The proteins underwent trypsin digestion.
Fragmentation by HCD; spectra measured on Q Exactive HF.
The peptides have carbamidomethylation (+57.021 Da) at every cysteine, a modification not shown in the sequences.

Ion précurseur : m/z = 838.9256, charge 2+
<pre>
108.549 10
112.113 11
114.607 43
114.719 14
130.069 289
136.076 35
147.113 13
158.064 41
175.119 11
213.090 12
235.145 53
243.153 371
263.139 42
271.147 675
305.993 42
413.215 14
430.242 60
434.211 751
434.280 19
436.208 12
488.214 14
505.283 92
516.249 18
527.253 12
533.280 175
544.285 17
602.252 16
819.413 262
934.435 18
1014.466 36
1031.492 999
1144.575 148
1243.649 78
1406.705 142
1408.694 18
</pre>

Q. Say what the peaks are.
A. y1 (175.12); y4 (430.24); y5 (544.29); y7 (819.41); y8 (934.44); y9 (1031.49); y9 2+ (516.25); y10 (1144.58); y11 (1243.65); y12 (1406.71); b1 (158.06); b2 (271.15); b3 (434.21); b4 (533.28); y4-NH3 (413.22); y5-NH3 (527.25); y9-NH3 (1014.47); a1 (130.07); a2 (243.15); a4 (505.28); int PD (213.09); int YV-CO (235.15); int YV (263.14); int PDFQ (488.21); imm(Y) (136.08)

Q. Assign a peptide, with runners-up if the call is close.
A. [Delta:H(2)C(2)]-MIYVIPDFQNPTGR
How sure: high, 90%